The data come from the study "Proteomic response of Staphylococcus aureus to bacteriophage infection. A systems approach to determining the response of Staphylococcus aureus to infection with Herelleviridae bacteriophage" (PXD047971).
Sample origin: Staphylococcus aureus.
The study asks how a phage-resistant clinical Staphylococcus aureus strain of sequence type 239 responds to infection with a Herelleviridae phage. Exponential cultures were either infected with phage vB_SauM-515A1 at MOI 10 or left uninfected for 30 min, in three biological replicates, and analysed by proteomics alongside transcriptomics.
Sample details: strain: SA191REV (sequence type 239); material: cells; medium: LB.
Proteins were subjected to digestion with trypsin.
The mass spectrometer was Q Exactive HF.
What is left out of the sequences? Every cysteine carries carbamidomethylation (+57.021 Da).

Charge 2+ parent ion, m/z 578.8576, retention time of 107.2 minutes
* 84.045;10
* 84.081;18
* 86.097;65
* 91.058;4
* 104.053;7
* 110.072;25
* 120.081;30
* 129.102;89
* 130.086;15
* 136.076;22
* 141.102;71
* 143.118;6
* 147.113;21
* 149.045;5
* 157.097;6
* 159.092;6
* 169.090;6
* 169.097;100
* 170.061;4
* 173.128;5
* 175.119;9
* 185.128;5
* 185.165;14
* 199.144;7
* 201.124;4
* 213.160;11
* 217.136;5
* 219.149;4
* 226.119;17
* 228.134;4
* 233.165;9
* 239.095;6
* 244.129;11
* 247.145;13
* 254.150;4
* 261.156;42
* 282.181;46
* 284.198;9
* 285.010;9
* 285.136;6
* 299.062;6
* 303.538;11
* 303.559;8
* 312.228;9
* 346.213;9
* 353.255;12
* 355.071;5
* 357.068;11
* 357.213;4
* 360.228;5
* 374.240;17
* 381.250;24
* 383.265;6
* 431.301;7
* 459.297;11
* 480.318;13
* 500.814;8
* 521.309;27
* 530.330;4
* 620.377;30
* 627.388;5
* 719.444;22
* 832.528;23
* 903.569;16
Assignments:
y1+ +K 147.11
y2+ +N 261.16
y3+ +L 374.24
y4+ +F 521.31
y5+ +V 620.38
y6+ +V 719.44
y6++ 360.23
y7+ +L 832.53
y8+ +A 903.57
y9++ +P 500.81
b2+ +GV 157.10
b3+ +P 254.15
y1-NH3+ 130.09
y2-NH3+ 244.13
y3-NH3+ 357.21
a2+ 129.10
internal PA-CO 141.10
internal PA 169.10
internal AL 185.13
internal LV-CO 185.17
internal VV 199.14
internal LV 213.16
internal VF-CO 219.15
internal LN 228.13
internal VF 247.15
internal PAL 282.18
internal ALV 284.20
internal LVV 312.23
internal VVF 346.21
internal VPAL 381.25
internal ALVV 383.27
internal LVVF 459.30
internal PALVV 480.32
internal PALVVF 627.39
imm(K-NH3) 84.08
imm(L/I) 86.10
imm(F) 120.08
Best candidate: GVPALVVFLNK (almost certain, 99%)
Modified residues: none | Molecular formula: C56H93N13O13 | Precursor mass error: -0.8 ppm | Share of listed intensity explained: 78% | Bonds covered: 9 of 10 | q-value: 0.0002